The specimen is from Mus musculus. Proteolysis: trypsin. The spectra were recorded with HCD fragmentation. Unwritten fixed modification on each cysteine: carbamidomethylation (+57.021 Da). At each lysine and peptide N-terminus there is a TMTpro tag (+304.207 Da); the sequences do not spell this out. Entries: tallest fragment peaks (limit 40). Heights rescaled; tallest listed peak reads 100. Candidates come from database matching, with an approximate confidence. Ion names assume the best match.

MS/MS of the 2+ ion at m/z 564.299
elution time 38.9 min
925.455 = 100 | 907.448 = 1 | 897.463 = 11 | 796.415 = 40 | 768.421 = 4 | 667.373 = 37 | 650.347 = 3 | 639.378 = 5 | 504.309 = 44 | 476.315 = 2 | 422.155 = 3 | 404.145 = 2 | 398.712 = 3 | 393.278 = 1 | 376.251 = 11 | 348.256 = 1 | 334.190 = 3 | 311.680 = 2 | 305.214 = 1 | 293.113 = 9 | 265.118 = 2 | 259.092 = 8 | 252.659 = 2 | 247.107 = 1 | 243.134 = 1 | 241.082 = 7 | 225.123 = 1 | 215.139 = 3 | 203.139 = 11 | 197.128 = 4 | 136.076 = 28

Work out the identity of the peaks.
203.139 [y2 +IA], 376.251 [b1 +A], 504.309 [b2 +Q], 667.373 [b3 +Y], 796.415 [b4 +E], 925.455 [b5 +E], 650.347 [b3-17], 907.448 [b5-18], 348.256 [a1], 476.315 [a2], 639.378 [a3], 768.421 [a4], 897.463 [a5], 215.139 [internal-EI-28], 225.123 [internal-EI-18], 241.082 [internal-EE-18], 243.134 [internal-EI], 259.092 [internal-EE], 265.118 [internal-YE-28], 293.113 [internal-YE], 404.145 [internal-YEE-18], 422.155 [internal-YEE], 136.076 [immonium Y], 305.214 [whole tag]

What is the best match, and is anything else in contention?
AQYEEIA
Match confidence: strong
Lower-ranked matches: AQYEELA [very weak]